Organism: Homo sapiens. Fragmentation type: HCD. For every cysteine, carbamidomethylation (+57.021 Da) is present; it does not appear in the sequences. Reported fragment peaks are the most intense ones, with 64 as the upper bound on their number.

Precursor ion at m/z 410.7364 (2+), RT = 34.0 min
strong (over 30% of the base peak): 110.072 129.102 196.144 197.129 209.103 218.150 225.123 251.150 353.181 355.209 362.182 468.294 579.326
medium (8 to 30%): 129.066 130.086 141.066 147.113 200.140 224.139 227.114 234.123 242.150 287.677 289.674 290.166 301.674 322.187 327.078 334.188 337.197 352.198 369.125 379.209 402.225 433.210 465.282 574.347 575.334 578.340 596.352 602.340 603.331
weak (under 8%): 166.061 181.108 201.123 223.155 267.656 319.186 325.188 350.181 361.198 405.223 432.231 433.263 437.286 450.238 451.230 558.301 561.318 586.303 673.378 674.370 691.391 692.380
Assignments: 110.07 is immonium H; 129.10 is y_1-H2O+; 130.09 is y_1-NH3+; 147.11 is y_1+; 181.11 is HA-CO internal; 197.13 is a_2+; 200.14 is y_2-H2O+; 201.12 is y_2-NH3+; 209.10 is HA internal; 218.15 is y_2+; 223.16 is LH-CO internal; 225.12 is b_2+; 242.15 is LQ internal; 251.15 is LH internal; 290.17 is y_5-NH3++; 322.19 is LHA internal; 325.19 is a_3+; 337.20 is y_3-H2O+; 353.18 is b_3+; 355.21 is y_3+; 379.21 is QLH internal; 402.23 is precursor-NH3++; 468.29 is y_4+; 575.33 is a_5+; 579.33 is y_5-NH3+; 586.30 is b_5-NH3+; 596.35 is y_5+; 603.33 is b_5+
Leading candidate: (-17.03)-QLQLHAK
Reliability: very strong
Modifications: cyclisation to pyroglutamate on the N-terminus; Intensity explained: 66%; Bonds covered: 5 of 6; From protein: Golgi-associated PDZ and coiled-coil motif-containing protein (GOPC, Q9HD26); Protein positions: 130-136; Organism: Homo sapiens; Precursor neutral mass: 819.458 Da; Residues whose order the peaks leave open: Q1-L2